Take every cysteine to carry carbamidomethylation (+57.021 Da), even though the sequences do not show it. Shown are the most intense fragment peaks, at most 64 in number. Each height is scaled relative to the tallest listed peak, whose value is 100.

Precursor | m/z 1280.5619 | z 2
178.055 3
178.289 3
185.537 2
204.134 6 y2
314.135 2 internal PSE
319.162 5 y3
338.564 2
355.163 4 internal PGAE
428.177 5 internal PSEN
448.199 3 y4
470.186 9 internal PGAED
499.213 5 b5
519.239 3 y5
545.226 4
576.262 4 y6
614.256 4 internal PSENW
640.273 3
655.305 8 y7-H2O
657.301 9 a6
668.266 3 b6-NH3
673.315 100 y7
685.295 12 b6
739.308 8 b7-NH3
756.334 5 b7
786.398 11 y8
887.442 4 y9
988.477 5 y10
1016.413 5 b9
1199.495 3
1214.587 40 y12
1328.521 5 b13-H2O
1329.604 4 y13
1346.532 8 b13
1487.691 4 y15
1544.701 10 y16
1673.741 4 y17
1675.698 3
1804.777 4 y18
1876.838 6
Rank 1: APSENWAMEGGTDPETTLPGAEDGK
Estimated confidence: 99%
Mods: none
Chemical formula: C107H162N28O43S
Theoretical neutral mass: 2559.1071 Da
Explained intensity: 91%
Backbone bonds with an ion: 17 of 24
From protein: DNA (cytosine-5)-methyltransferase 1 (Dnmt1, P13864)
Protein positions: 841-865
Taxon: Mus musculus
Neutral mass: 2559.109 Da
Stretches of unproven order: A1-N5, G11-T12, P14-E15, G24-K25

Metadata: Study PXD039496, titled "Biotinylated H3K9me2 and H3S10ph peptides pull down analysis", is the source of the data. Taxon: Mus musculus. Sample conditions: strain: EGFP-SSC cell line; material: spermatogonial stem cell lysate; time: 48 h differentiation co-culture; extract: biotin-streptavidin peptide pull-down, on-bead digest. The proteins underwent trypsin digestion. Spectra were acquired on Orbitrap Fusion Lumos. Note that fragments of known charge are reported as if singly charged.